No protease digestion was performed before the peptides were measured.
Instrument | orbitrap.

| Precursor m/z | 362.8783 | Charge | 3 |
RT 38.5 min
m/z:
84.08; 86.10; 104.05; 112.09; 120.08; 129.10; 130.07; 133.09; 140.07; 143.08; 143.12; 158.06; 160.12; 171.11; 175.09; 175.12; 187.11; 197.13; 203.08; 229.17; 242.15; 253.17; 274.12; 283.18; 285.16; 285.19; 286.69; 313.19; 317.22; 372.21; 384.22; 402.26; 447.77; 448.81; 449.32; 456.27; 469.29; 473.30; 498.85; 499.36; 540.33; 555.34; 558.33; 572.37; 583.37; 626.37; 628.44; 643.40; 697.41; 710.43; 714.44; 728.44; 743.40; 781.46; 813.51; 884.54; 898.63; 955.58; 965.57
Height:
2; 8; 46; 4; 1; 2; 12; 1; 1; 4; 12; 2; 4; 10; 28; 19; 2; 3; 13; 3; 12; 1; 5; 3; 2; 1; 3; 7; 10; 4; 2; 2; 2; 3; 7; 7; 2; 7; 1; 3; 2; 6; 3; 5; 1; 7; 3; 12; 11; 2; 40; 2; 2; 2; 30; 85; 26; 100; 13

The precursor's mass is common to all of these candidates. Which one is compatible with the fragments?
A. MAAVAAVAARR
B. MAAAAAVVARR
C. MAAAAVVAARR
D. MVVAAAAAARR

Candidate A, MAAVAAVAARR. Matched ions (b and y): 12 for A, 7 for B, 10 for C and 4 for D.

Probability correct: 99%
Matched peaks:
104.05: immonium M
112.09: immonium R-NH3
143.08: int AA
143.12: int AV-CO
171.11: int AV
175.09: a2
175.12: y1
203.08: b2
242.15: int AAV
274.12: b3
286.69: y5++
313.19: int AAVA
402.26: y3
456.27: y4-NH3
473.30: y4
555.34: y5-NH3
572.37: y5
626.37: y6-NH3
643.40: y6
697.41: y7-NH3
714.44: y7
813.51: y8
884.54: y9
955.58: y10